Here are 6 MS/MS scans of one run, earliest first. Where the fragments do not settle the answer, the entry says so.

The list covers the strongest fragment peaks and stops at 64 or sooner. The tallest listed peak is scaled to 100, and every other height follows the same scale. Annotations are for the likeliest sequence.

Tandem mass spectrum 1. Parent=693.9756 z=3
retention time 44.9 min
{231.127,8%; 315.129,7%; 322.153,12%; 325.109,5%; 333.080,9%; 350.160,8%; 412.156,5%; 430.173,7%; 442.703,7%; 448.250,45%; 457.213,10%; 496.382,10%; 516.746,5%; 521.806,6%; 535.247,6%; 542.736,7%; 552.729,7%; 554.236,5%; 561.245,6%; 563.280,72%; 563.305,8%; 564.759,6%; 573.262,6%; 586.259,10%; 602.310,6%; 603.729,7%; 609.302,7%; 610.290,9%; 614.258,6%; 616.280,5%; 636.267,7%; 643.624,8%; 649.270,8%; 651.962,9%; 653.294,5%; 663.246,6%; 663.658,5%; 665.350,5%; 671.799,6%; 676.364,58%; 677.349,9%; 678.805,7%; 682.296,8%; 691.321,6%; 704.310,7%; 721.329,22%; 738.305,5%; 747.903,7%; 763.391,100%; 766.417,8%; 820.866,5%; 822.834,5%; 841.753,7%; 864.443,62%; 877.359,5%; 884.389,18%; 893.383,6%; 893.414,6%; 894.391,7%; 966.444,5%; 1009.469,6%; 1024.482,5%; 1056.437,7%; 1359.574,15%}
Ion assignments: 448.250: y4, 563.280: y5 +D, 676.364: y6 +I, 763.391: y7 +S, 864.443: y8 +T, 1024.482: y9 +C[Carbamidomethyl], 1359.574: y12 +YGD, 535.247: b4, 721.329: b5 +W, 884.389: b6 +Y, 442.703: b6++, 1056.437: b8 +GD, 561.245: y10-H2O++, 704.310: b5-NH3, 430.173: internal DQW
Hits:
  YKDQWYGDC[Carbamidomethyl]TSIDSSVR: near certain
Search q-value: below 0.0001
Order not fixed by the main ion series: Y1-Q4, G7-D8, S14-R17

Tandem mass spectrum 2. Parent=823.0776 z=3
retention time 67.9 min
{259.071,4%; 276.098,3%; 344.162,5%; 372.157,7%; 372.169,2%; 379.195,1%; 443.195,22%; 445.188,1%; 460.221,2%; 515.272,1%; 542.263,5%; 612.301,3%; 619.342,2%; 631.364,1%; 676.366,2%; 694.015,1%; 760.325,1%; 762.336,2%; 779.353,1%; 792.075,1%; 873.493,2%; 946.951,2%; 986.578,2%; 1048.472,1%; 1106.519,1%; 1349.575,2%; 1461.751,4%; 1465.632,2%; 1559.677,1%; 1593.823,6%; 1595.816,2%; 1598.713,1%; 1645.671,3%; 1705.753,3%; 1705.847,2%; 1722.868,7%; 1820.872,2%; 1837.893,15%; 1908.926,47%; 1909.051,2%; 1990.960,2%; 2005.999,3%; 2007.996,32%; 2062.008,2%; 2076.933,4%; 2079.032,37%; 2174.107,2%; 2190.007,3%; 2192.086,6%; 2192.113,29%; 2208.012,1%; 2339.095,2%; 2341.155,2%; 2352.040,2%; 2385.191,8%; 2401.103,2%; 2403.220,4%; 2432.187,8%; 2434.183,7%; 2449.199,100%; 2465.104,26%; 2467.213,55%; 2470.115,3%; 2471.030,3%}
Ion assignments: 631.364: y5, 873.493: y7 +EL, 986.578: y8 +L, 619.342: y10++ +HN, 676.366: y11++ +N, 1593.823: y13 +NQ, 1722.868: y14 +E, 1837.893: y15 +D, 1908.926: y16 +A, 2007.996: y17 +V, 2079.032: y18 +A, 2192.113: y19 +I, 276.098: b2 +QM[Oxidation], 460.221: b4 +IA, 2208.012: b19, 1461.751: y12-H2O, 1705.847: y14-NH3, 1820.872: y15-NH3, 1990.960: y17-NH3, 2062.008: y18-NH3, 2174.107: y19-H2O, 259.071: b2-NH3, 372.157: b3-NH3, 443.195: b4-NH3, 542.263: b5-NH3, 1349.575: b12-H2O, 1705.753: b15-H2O, 2076.933: b18-H2O, 2190.007: b19-H2O, 2467.213: precursor
Hits:
  QM[Oxidation]IAVADENQNHNLELEEILK: near certain
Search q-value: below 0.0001
Order not fixed by the main ion series: Q1-M2, N9-Q10, H12-N13, E15-L16, E17-I19, L20-K21

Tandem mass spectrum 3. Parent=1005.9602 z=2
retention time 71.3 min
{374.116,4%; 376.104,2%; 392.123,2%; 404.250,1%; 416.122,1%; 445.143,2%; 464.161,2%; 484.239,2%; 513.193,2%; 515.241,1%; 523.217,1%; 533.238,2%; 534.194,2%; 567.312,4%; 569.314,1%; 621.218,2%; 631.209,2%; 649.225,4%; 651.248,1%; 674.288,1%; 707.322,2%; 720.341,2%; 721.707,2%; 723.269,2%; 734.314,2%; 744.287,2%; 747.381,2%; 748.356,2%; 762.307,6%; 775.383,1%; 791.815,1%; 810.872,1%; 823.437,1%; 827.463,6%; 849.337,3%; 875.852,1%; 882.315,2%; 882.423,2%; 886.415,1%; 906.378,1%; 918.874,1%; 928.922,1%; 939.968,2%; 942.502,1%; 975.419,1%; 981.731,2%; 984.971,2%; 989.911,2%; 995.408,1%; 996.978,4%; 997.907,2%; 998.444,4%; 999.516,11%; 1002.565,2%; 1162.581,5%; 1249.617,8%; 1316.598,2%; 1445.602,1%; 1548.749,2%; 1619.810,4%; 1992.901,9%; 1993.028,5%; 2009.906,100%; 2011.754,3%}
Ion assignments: 404.250: y4, 567.312: y5 +Y, 827.463: y7 +FI, 942.502: y8 +D, 999.516: y9 +G, 1162.581: y10 +Y, 1249.617: y11 +S, 1548.749: y14 +GEI, 1619.810: y15 +A, 882.423: y17++ +GS, 392.123: b4, 649.225: b7 +AGE, 762.307: b8 +I, 849.337: b9 +S, 374.116: b4-H2O, 445.143: b5-H2O, 631.209: b7-H2O, 744.287: b8-H2O, 734.314: a8
Hits:
  SC[Carbamidomethyl]GSAGEISYGDFIYTGVK: near certain
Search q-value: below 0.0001
Order not fixed by the main ion series: S1-C2, G3-S4, G6-E7, F13-I14, T16-K19

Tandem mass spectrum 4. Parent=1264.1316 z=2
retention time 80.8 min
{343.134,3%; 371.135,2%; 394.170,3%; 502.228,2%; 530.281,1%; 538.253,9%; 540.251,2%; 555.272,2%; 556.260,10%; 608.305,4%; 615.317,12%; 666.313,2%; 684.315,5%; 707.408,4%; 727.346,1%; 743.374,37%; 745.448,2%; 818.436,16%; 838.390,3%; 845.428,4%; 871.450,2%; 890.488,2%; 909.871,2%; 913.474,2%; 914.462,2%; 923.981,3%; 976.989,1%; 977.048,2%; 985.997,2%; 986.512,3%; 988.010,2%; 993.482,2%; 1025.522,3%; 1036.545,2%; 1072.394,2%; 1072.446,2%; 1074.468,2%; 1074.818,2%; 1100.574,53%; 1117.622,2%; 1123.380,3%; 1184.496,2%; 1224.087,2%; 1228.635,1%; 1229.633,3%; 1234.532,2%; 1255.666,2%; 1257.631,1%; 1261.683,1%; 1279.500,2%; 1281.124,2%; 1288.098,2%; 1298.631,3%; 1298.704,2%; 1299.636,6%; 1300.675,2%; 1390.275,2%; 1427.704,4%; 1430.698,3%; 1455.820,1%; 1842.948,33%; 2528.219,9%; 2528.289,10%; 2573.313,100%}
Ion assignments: 394.170: y3 +SC[Carbamidomethyl]K, 608.305: y5 +TL, 818.436: y7 +PL, 1100.574: y10 +PGQ, 1228.635: y11 +Q, 1299.636: b12, 1427.704: b13 +Q, 986.512: y9-NH3, 555.272: b5-H2O, 556.260: b5-NH3, 684.315: b6-NH3, 838.390: b8-NH3
Hits:
  QTELTQPGSMILQPGQPLTLSC[Carbamidomethyl]K: toss-up

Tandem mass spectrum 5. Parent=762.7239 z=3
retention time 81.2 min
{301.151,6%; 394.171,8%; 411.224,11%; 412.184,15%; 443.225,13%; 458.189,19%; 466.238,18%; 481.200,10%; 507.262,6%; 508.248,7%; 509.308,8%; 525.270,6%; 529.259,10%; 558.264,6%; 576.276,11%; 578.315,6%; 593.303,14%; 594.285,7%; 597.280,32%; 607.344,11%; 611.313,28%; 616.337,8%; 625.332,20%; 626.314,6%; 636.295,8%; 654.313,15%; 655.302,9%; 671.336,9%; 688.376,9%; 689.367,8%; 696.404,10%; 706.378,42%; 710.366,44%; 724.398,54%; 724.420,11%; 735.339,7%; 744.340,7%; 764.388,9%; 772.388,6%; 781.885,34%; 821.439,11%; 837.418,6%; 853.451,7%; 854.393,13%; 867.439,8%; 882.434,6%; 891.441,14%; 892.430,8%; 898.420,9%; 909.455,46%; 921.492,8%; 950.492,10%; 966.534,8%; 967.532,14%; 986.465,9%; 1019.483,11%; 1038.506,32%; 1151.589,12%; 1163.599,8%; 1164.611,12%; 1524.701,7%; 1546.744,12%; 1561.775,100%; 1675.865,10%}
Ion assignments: 466.238: y3 +YQR, 597.280: y4 +M, 710.366: y5 +L, 909.455: y7 +QA, 1038.506: y8 +E, 1151.589: y9 +L, 781.885: y13++, 1675.865: y14 +I, 611.313: b6, 724.398: b7 +I, 821.439: b8 +P, 950.492: b9 +E, 892.430: y7-NH3, 481.200: b5-NH3, 593.303: b6-H2O, 594.285: b6-NH3, 706.378: b7-H2O, 696.404: a7, 412.184: internal PEGQ, 654.313: internal PEGQLE
Hits:
  SQGPQLIPEGQLEQALMYQR: near certain
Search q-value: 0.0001
Order not fixed by the main ion series: S1-L6, G10-Q11, Q14-A15, Y18-R20

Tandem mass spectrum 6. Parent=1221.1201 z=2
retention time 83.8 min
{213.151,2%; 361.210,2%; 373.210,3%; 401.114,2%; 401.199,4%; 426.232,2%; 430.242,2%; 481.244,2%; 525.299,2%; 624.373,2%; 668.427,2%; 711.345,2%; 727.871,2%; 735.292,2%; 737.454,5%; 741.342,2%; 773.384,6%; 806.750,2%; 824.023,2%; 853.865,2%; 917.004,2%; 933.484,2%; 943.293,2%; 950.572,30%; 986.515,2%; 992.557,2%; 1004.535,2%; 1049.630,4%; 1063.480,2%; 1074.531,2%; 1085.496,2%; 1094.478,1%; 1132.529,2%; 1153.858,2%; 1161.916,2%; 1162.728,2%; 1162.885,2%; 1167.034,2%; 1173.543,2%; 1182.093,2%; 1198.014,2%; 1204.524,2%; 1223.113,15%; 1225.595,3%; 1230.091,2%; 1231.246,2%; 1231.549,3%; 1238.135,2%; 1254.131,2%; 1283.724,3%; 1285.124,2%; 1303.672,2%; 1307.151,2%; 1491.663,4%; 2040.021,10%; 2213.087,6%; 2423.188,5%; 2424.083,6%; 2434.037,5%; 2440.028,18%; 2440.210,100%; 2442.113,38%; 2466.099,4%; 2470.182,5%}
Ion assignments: 668.427: y6, 950.572: y9 +PGQ, 1049.630: y10 +V, 1162.728: y11 +I, 401.199: b4, 1491.663: b13
Hits:
  TAEVPDDDLC[Carbamidomethyl]YIVPGQPLTIPK: toss-up

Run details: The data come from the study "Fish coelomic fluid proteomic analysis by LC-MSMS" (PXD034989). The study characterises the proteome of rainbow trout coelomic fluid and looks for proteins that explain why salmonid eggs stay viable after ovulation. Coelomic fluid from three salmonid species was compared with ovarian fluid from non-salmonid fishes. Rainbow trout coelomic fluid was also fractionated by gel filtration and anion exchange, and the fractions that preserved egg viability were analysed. Digestion of the proteins employed trypsin. MS instrument: timsTOF Pro.